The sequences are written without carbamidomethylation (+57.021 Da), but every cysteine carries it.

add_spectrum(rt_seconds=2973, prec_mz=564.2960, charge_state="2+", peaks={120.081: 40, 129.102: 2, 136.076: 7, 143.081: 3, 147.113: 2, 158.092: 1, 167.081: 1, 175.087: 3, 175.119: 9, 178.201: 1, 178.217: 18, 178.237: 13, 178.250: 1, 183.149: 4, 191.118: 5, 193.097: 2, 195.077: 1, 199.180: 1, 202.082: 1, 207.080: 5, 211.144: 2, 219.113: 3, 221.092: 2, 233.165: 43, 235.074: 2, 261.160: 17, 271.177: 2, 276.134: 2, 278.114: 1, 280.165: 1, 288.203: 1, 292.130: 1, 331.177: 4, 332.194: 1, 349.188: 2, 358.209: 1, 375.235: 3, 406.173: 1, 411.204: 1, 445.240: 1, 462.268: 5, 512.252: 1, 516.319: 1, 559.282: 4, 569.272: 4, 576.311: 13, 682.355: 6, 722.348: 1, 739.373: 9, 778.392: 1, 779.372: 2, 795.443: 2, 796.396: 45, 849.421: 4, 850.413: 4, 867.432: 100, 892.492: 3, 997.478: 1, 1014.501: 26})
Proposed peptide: IFAGYNSSIR
Probability correct: 99%
Modified residues: none
Theoretical neutral mass: 1126.5771 Da
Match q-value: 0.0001
Stretches of unproven order: none
Peaks accounted for:
867.43 → y8
796.40 → y7
233.17 → a2
120.08 → imm F
1014.50 → y9
261.16 → b2
576.31 → y5
739.37 → y6
175.12 → y1
136.08 → imm Y
191.12 → FA-CO internal
462.27 → y4
850.41 → y8-NH3
849.42 → y8-H2O
559.28 → y5-NH3
219.11 → FA internal
375.24 → y3
779.37 → y7-NH3
193.10 → GY-CO internal
271.18 → y2-NH3
276.13 → FAG internal
221.09 → GY internal
358.21 → y3-NH3
997.48 → y9-NH3
202.08 → NS internal
445.24 → y4-NH3
406.17 → AGYN internal
158.09 → y1-NH3
278.11 → YN internal
332.19 → b3
288.20 → y2
292.13 → AGY internal
722.35 → y6-NH3

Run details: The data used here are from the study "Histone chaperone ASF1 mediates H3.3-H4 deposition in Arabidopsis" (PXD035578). Sample origin: Arabidopsis thaliana. The study asks whether the Arabidopsis histone chaperone ASF1 works with the HIRA (H3.3) or CAF-1 (H3.1) deposition pathway. Immunoprecipitation-mass spectrometry of tagged ASF1A and ASF1B from inflorescences identified interacting proteins, alongside genetic, chromatin and transcriptomic analyses of asf1 mutants. Conditions of this sample: strain: Col-0; method: IP-MS, 140 min gradient, Orbitrap. Digestion protease: trypsin. Peptides were fragmented with HCD.